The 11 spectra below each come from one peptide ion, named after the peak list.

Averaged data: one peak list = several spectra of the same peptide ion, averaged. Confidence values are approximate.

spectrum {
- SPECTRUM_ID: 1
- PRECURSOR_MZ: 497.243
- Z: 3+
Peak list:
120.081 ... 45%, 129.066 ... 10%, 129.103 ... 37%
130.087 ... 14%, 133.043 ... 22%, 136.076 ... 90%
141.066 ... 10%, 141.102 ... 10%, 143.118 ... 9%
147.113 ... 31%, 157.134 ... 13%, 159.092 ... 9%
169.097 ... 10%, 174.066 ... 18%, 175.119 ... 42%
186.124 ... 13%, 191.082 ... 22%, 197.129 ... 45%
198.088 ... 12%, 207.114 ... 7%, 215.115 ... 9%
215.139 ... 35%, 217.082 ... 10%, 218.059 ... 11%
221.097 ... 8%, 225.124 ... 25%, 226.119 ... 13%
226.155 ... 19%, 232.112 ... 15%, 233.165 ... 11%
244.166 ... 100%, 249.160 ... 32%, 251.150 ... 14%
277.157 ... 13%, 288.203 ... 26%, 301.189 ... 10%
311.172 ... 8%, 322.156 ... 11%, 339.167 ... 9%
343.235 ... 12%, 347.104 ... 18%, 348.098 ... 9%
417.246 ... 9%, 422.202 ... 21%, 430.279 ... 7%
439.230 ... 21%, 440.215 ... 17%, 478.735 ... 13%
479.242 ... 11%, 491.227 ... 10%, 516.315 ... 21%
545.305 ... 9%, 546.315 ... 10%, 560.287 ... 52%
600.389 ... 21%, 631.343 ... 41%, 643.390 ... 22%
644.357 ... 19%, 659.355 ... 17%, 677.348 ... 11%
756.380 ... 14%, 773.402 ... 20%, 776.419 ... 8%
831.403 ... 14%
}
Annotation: y1 +K (147.113) | y2 +P (244.166) | y3 +V (343.235) | y5 +GC(cam) (560.287) | y6 +V (659.355) | y7 +N (773.402) | y1-H2O (129.103) | y1-NH3 (130.087) | y2-H2O (226.155) | b2-H2O (225.124) | b4-H2O (339.167) | b5-H2O (440.215) | a2 (215.139) | C(cam) immonium (133.043)
Peptide candidates:
* ELGGTC(cam)VNVGC(cam)VPK (high)
Chemical formula: C61H104N18O21S2

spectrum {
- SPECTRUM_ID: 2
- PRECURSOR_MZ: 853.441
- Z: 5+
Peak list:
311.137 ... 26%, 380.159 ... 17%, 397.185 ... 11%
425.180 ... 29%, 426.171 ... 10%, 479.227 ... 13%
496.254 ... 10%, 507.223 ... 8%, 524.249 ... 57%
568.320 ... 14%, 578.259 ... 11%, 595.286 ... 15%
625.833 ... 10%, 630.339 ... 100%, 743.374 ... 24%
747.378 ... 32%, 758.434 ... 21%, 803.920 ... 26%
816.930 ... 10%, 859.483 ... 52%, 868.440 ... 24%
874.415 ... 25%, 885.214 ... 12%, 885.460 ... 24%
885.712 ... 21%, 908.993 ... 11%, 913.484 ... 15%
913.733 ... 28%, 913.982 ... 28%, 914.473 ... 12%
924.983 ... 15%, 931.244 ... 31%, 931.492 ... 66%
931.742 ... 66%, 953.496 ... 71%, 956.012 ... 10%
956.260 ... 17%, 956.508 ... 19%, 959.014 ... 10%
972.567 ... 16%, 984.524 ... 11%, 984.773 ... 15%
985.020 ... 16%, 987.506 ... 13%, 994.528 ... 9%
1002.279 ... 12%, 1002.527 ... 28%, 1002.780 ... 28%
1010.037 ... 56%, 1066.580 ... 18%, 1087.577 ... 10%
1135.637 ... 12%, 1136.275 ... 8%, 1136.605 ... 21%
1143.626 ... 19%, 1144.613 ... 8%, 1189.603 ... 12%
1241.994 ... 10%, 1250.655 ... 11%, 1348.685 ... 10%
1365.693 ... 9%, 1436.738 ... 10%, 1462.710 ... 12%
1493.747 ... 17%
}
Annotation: y5 (630.339) | y6 +K (758.434) | y7 +T (859.483) | y8 +I (972.567) | y9 +Y (1135.637) | y9++ (568.320) | y10 +D (1250.655) | y10++ (625.833) | y11 +D (1365.693) | y12 +A (1436.738) | y13 +G (1493.747) | y13++ (747.378) | y14++ +I (803.920) | y15++ +E (868.440) | y16++ +L (924.983) | y17++ +G (953.496) | y18++ +L (1010.037) | y19++ +I (1066.580) | y30+++ (1136.275) | b3-H2O (311.137) | b4-H2O (425.180) | b5-H2O (524.249) | b6-H2O (595.286) | y30+++ isotope (1136.605)
Peptide candidates:
* EQANVALMFLTGRDNEVDKILGLEIGADDYITKPFNPR (high)
Chemical formula: C189H300N50O60S

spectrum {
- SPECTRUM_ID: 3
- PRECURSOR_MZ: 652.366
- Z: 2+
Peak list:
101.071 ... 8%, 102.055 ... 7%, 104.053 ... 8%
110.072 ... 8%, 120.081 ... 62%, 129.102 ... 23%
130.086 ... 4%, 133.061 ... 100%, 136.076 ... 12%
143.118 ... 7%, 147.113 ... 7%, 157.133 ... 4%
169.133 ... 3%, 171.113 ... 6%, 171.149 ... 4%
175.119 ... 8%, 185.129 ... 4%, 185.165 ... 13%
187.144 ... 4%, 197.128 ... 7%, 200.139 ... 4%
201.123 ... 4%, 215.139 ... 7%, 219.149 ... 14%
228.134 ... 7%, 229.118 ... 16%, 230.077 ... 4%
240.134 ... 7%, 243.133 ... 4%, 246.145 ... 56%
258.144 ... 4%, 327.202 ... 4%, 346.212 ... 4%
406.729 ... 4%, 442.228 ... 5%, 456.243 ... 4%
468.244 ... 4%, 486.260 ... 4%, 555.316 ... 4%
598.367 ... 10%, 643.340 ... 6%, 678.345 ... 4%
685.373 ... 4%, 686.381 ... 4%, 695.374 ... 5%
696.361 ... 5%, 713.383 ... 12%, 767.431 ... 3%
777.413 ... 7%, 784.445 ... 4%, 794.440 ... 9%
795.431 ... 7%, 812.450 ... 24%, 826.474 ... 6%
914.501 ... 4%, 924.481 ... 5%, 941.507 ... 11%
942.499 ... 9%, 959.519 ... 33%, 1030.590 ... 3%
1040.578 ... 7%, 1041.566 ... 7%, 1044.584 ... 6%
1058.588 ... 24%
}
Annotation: y1 +N (133.061) | y2 +I (246.145) | b2 +EK (258.144) | b4 +LD (486.260) | b6 +NL (713.383) | b7 +V (812.450) | b7++ (406.729) | b8 +F (959.519) | b9 +V (1058.588) | y2-H2O (228.134) | y2-NH3 (229.118) | y3-H2O (327.202) | b2-H2O (240.134) | b4-H2O (468.244) | b6-H2O (695.374) | b6-NH3 (696.361) | b7-H2O (794.440) | b7-NH3 (795.431) | b8-H2O (941.507) | b8-NH3 (942.499) | b9-H2O (1040.578) | b9-NH3 (1041.566) | a1 (102.055) | a7 (784.445) | a9 (1030.590) | int DN (230.077) | int VFV (346.212) | int DNLV (442.228) | int LDNL (456.243) | F immonium (120.081)
Peptide candidates:
* EKLDNLVFVIN (very high)
Chemical formula: C60H98N14O18

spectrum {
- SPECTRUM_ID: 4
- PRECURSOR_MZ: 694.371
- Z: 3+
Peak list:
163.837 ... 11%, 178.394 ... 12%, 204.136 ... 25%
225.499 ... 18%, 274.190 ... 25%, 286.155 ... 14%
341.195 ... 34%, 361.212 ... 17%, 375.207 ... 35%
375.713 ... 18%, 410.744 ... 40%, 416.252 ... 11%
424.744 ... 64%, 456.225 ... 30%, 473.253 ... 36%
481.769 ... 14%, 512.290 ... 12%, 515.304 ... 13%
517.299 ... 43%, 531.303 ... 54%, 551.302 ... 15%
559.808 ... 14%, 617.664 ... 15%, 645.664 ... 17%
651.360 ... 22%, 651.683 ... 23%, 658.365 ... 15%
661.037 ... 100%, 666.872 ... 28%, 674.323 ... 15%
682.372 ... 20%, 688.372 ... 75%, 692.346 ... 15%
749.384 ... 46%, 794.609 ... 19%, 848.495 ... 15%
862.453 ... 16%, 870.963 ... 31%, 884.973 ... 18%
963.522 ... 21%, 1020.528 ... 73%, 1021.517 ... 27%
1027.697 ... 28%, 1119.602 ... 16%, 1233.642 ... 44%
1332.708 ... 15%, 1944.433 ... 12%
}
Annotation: y2 +GK (204.136) | y3 +H (341.195) | y4 +D (456.225) | y6 +HV (692.346) | y8 +IG (862.453) | y9 +T (963.522) | y10 +G (1020.528) | y11 +V (1119.602) | y12 +N (1233.642) | y18+++ (651.360) | b2 +ER (286.155) | b4 +TK (515.304) | b6 +PH (749.384) | b6++ (375.207) | b7 +V (848.495) | b7++ (424.744) | b8++ +N (481.769) | b9++ +V (531.303) | b10++ +G (559.808) | b12 +TI (1332.708) | b12++ (666.872) | b16++ (870.963) | y6-H2O (674.323) | b8-NH3++ (473.253) | b10-NH3++ (551.302) | b12-NH3++ (658.365) | parent-H2O+++ (688.372) | b6++ isotope (375.713) | y18+++ isotope (651.683) | y10 isotope (1021.517)
Peptide candidates:
* ERTKPHVNVGTIGHVDHGK (very high)
Chemical formula: C89H145N31O27

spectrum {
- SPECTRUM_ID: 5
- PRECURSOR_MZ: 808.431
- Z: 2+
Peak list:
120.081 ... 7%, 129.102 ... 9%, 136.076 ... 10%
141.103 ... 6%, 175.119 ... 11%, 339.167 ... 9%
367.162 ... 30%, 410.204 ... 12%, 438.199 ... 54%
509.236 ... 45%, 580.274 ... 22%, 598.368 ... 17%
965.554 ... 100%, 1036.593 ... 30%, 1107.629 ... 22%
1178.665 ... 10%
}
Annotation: y1 +R (175.119) | y6 (598.368) | y10 (965.554) | y11 +A (1036.593) | y12 +A (1107.629) | y13 +A (1178.665) | b4 (367.162) | b5 +A (438.199) | b6 +A (509.236) | b7 +A (580.274) | a4 (339.167) | a5 (410.204)
Peptide candidates:
* E(pyro)SAPAAAAPAAQPALAAR (high)
Chemical formula: C70H114N22O22

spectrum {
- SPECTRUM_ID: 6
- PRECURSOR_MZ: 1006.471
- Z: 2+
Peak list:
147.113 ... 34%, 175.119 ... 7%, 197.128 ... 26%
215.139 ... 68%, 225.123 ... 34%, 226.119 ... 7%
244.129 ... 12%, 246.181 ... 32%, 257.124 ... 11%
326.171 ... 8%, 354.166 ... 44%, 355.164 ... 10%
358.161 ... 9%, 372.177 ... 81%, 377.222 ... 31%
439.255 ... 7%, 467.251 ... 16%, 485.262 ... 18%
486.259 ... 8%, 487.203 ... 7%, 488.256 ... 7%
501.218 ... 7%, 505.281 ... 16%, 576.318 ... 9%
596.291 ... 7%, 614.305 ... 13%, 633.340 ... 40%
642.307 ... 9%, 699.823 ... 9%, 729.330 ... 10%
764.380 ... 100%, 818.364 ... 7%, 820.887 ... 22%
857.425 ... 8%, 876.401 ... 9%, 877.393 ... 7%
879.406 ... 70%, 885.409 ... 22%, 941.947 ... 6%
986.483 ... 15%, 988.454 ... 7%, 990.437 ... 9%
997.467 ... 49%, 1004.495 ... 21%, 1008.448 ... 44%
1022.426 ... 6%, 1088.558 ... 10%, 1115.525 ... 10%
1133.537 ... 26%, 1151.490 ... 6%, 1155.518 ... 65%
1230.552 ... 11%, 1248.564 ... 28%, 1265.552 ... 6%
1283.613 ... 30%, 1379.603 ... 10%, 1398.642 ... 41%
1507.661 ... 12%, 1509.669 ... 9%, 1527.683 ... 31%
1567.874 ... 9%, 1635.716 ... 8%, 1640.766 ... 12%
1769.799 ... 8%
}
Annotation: y1 +K (147.113) | y2 +V (246.181) | y3 +M (377.222) | y4 +Q (505.281) | y5 +A (576.318) | y6 +G (633.340) | y7 +M (764.380) | y8 +N(deam) (879.406) | y9 +E (1008.448) | y10 +F (1155.518) | y11 +K (1283.613) | y11++ (642.307) | y12 +D (1398.642) | y12++ (699.823) | y13 +E (1527.683) | y14 +L (1640.766) | y14++ (820.887) | y15 +E (1769.799) | y15++ (885.409) | y16++ +I (941.947) | b3 +EIE (372.177) | b4 +L (485.262) | b5 +E (614.305) | b6 +D (729.330) | b7 +K (857.425) | b8 +F (1004.495) | b9 +E (1133.537) | b10 +N(deam) (1248.564) | b11 +M (1379.603) | b13 +GA (1507.661) | b14 +Q (1635.716) | b14++ (818.364) | y4-NH3 (488.256) | y9-H2O (990.437) | y13-H2O (1509.669) | y15-H2O++ (876.401) | b2-H2O (225.123) | b3-H2O (354.166) | b4-H2O (467.251) | b5-H2O (596.291) | b8-H2O (986.483) | b9-H2O (1115.525) | b10-H2O (1230.552) | a2 (215.139) | parent-H2O++ (997.467) | int DK (244.129) | int GAQ (257.124) | int LED (358.161) | int LEDK (486.259) | int ELED (487.203) | b3-H2O isotope (355.164)
Peptide candidates:
* EIELEDKFEN(deam)MGAQMVK (very high)
Chemical formula: C86H138N20O31S2

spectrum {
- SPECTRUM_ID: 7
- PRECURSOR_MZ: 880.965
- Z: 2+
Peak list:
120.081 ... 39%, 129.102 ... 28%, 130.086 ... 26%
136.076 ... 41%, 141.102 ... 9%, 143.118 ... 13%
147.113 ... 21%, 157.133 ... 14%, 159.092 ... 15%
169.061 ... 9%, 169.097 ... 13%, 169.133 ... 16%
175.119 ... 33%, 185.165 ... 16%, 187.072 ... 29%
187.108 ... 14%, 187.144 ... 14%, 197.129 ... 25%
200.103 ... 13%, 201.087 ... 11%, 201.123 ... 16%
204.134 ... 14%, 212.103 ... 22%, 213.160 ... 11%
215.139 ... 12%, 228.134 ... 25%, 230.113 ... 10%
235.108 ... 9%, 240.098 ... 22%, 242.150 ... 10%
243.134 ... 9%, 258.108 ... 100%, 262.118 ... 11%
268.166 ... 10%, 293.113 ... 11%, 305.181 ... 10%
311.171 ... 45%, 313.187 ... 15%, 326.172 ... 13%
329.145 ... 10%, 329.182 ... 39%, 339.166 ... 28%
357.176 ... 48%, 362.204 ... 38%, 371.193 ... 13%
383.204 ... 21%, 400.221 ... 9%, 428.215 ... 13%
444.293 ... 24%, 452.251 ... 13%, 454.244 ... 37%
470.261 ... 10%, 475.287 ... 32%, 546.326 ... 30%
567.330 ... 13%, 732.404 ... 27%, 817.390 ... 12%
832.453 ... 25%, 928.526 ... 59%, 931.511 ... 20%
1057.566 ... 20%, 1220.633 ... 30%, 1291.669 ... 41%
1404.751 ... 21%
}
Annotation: y1 +K (147.113) | y2 +G (204.134) | y3 +T (305.181) | y4 +G (362.204) | y5 +I (475.287) | y6 +A (546.326) | y7 +W (732.404) | y9 +PV (928.526) | y10 +E (1057.566) | y11 +Y (1220.633) | y12 +A (1291.669) | y13 +I (1404.751) | b2 +EG (187.072) | b3 +A (258.108) | b4 +V (357.176) | b5 +I (470.261) | y1-H2O (129.102) | y1-NH3 (130.086) | y2-NH3 (187.108) | b2-H2O (169.061) | b3-H2O (240.098) | b4-H2O (339.166) | b5-H2O (452.251) | a3 (230.113) | a4 (329.182) | int PV-CO (169.133) | int VI-CO (185.165) | int PV (197.129) | int VI (213.160) | int GAV (228.134) | int AY (235.108) | int AIG (242.150) | int YE (293.113) | int EPV (326.172) | int PVW (383.204) | int PVWA (454.244) | int PVWAI (567.330) | Y immonium (136.076) | W immonium (159.092)
Peptide candidates:
* EGAVIAYEPVWAIGTGK (very high)
Chemical formula: C82H125N19O24

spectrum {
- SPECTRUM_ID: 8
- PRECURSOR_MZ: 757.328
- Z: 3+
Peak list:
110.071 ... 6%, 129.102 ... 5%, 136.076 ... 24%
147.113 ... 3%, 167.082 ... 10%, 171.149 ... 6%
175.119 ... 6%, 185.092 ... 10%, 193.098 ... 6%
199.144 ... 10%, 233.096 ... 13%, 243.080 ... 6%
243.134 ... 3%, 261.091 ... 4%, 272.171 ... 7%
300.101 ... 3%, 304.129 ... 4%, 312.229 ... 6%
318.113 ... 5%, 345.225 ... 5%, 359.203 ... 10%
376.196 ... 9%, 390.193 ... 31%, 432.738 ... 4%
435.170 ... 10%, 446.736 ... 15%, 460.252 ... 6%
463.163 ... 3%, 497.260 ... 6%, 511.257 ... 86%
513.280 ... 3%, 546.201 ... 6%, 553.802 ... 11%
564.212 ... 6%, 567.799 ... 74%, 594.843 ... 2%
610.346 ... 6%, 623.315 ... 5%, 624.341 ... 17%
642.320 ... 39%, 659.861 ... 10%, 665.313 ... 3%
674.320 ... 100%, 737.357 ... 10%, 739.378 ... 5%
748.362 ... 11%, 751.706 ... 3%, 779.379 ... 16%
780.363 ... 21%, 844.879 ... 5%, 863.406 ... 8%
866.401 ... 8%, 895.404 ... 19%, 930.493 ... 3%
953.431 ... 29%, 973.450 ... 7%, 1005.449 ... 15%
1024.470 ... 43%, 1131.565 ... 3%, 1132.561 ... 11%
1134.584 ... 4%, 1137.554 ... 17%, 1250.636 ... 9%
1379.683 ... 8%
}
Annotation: y1 +R (175.119) | y3 +VA (345.225) | y4 +D (460.252) | y12++ (674.320) | y14++ +PD (780.363) | y15++ +E (844.879) | y16++ +T (895.404) | y18++ +GY (1005.449) | b2 +EM (261.091) | b3 +G (318.113) | y12-CH4SO++ (642.320) | y12-H2O++ (665.313) | y14-CH4SO++ (748.362) | y16-CH4SO++ (863.406) | y18-CH4SO++ (973.450) | b2-H2O (243.080) | b3-H2O (300.101) | b4-H2O (463.163) | b5-H2O (564.212) | a2 (233.096) | Y immonium (136.076)
Peptide candidates:
* EMGYTEPDPRDDLSGM(ox)DVAR (high)
Chemical formula: C92H144N26O37S2

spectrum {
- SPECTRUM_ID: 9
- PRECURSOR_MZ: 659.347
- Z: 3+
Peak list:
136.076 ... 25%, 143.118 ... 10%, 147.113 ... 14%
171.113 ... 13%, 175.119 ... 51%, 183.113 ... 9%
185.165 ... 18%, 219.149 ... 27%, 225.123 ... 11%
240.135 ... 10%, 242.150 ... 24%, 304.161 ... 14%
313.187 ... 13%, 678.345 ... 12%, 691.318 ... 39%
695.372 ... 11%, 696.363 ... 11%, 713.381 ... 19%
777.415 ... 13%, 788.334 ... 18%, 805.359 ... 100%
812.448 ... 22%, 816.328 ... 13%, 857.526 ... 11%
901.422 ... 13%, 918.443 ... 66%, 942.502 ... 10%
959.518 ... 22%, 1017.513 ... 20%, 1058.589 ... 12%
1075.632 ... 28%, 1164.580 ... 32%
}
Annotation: y1 +R (175.119) | y5 (691.318) | y6 +N (805.359) | y7 +I (918.443) | y8 +V (1017.513) | y9 +F (1164.580) | b6 (713.381) | b7 +V (812.448) | b8 +F (959.518) | b9 +V (1058.589) | y6-NH3 (788.334) | y7-NH3 (901.422) | b2-H2O (240.135) | b6-H2O (695.372) | int LQ (242.150)
Peptide candidates:
* EKLDNLVFVINC(cam)N(deam)LQR (high)
* EKLDNLVFVINC(cam)NLQ(deam)R (very low)
Chemical formula: C86H142N24O27S

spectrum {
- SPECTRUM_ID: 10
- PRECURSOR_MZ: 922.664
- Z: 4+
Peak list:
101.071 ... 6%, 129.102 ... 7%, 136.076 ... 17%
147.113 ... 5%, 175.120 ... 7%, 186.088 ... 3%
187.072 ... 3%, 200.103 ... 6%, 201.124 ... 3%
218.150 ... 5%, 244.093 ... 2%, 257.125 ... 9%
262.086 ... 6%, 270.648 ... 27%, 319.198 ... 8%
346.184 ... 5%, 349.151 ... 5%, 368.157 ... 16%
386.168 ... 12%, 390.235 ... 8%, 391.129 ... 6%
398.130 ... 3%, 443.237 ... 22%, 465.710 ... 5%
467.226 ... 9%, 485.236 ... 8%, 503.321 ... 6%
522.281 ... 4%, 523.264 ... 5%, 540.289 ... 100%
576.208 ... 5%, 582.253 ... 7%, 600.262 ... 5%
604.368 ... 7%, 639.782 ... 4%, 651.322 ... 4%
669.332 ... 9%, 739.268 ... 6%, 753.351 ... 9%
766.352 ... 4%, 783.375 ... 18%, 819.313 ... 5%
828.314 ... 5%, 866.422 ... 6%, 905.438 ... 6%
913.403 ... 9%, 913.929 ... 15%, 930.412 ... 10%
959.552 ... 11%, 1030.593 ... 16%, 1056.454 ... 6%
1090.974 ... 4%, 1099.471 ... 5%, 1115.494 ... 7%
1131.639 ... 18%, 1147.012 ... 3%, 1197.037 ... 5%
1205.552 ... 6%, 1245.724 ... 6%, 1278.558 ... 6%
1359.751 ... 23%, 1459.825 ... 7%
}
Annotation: y1 +R (175.120) | y3 +GN (346.184) | y4 +P (443.237) | y5 +P (540.289) | y5++ (270.648) | y6 +E (669.332) | y7 +N (783.375) | y8 +M(ox) (930.412) | y8++ (465.710) | y10 +GQ (1115.494) | y11 +Y (1278.558) | y11++ (639.782) | b2 +EG (187.072) | b14++ (828.314) | b19++ (1099.471) | b21++ +LV (1205.552) | y5-NH3 (523.264) | y6-H2O (651.322) | y7-NH3 (766.352) | y8-CH4SO (866.422) | b4-H2O (398.130) | b14-H2O++ (819.313) | b20-H2O++ (1147.012) | b21-NH3++ (1197.037) | int GQ (186.088) | int SL (201.124) | int NE (244.093) | int M(ox)N (262.086) | int YGQ (349.151) | int M(ox)NE (391.129) | Q immonium (101.071) | Y immonium (136.076)
Peptide candidates:
* EGNDFYHEM(ox)TDSNVIDKVSLVYGQM(ox)NEPPGNR (high)
Chemical formula: C156H235N43O57S2

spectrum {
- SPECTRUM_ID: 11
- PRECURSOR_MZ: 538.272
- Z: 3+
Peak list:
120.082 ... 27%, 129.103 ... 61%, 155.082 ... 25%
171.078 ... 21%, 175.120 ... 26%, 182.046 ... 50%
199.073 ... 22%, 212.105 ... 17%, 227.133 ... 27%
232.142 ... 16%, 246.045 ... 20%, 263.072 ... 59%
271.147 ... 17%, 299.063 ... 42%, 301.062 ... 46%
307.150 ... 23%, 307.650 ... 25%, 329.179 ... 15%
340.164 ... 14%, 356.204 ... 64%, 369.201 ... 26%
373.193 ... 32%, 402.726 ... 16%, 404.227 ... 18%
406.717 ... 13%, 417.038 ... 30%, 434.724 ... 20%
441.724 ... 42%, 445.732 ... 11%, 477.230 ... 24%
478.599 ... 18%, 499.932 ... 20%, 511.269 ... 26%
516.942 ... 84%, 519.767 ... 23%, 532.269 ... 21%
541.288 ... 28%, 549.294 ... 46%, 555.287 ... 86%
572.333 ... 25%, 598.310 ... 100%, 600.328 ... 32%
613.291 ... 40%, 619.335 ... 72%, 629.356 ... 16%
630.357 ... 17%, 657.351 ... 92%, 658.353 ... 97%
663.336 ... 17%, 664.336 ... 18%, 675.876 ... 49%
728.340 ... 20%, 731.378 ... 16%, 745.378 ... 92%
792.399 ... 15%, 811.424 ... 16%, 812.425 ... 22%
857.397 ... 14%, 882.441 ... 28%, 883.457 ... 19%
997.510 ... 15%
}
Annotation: y1 +R (175.120) | y3 +QT (404.227) | y4 +H (541.288) | y4++ (271.147) | y5 +G (598.310) | y6 +F (745.378) | y6++ (373.193) | y7 +H (882.441) | y7++ (441.724) | y9++ +GV (519.767) | y10++ +A (555.287) | y11++ +K (619.335) | y12++ +L (675.876) | y13+++ +M(ox) (499.932) | b2 +DM(ox) (263.072) | b7 (731.378) | b8++ +H (434.724) | b2-CH4SO (199.073) | b6-H2O++ (307.650) | parent-CH4SO+++ (516.942) | parent-H2O+++ (532.269) | F immonium (120.082) | y7 isotope (883.457)
Peptide candidates:
* DM(ox)LKAGVHFGHQTR (very high)
Chemical formula: C69H109N23O20S

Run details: Organism(s): Escherichia coli. Fragmentation by HCD.